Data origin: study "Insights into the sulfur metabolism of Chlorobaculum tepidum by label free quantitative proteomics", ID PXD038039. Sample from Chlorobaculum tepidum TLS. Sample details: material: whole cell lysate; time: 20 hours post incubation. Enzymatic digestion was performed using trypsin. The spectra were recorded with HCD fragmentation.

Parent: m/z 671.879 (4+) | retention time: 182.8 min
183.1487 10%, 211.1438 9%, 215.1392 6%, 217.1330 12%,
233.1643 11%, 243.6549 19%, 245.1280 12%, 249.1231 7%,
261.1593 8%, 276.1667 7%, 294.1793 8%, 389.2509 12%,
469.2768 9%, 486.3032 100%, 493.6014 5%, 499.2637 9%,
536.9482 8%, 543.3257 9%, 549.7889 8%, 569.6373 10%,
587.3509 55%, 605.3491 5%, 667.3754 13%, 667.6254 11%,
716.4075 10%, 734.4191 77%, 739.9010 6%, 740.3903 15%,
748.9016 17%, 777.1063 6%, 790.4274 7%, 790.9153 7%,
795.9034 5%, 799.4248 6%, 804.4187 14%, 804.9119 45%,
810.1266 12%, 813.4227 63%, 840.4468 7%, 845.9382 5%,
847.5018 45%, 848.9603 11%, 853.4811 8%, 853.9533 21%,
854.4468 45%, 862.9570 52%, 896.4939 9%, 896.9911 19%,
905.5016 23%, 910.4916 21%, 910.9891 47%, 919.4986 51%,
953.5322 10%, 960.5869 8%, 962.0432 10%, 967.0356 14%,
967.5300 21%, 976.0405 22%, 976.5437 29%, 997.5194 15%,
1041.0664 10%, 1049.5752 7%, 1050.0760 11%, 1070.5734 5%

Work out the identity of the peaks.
{"y4": 486.3032, "y6": 734.4191, "b13 2+": 813.4227, "y5": 587.3509, "b14 2+": 862.9570, "b15 2+": 919.4986, "b15-NH3 2+": 910.9891, "y7": 847.5018, "b13-NH3 2+": 804.9119, "b14-NH3 2+": 854.4468, "b16 2+ M+1": 976.5437, "b16 2+": 976.0405, "b16-NH3 2+": 967.5300, "b14-H2O 2+": 853.9533, "b15-H2O 2+": 910.4916, "y4 2+": 243.6549, "b12 2+": 748.9016, "b12-NH3 2+": 740.3903, "b16-H2O 2+": 967.0356, "b13-H2O 2+": 804.4187, "precursor-H2O 4+": 667.3754, "y20 3+": 810.1266, "y3": 389.2509, "precursor-NH3 4+": 667.6254, "int FL-CO": 233.1643, "b17 2+ M+1": 1050.0760, "int PL-CO": 183.1487, "y6-H2O": 716.4075, "b17-NH3 2+": 1041.0664, "int NRID": 499.2637, "y4-NH3": 469.2768, "int PL": 211.1438, "y5 2+": 294.1793, "int FL": 261.1593, "y8": 960.5869, "int FT": 249.1231, "y2": 276.1667, "b17 2+": 1049.5752, "y19 3+": 777.1063, "b12-H2O 2+": 739.9010, "int LT": 215.1392}

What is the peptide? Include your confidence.
QQVRPEFLNRIDEVILFTPLTR
Est. probability: 99%
Other contenders: none

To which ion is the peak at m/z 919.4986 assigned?
For m/z 919.4986, the assignment is b15 2+: the first 15 residues (QQVRPEFLNRIDEVI), charge 2+.

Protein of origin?
Probable chaperone protein ClpB 1 (clpB1, Q8KG79), residues 327 to 348.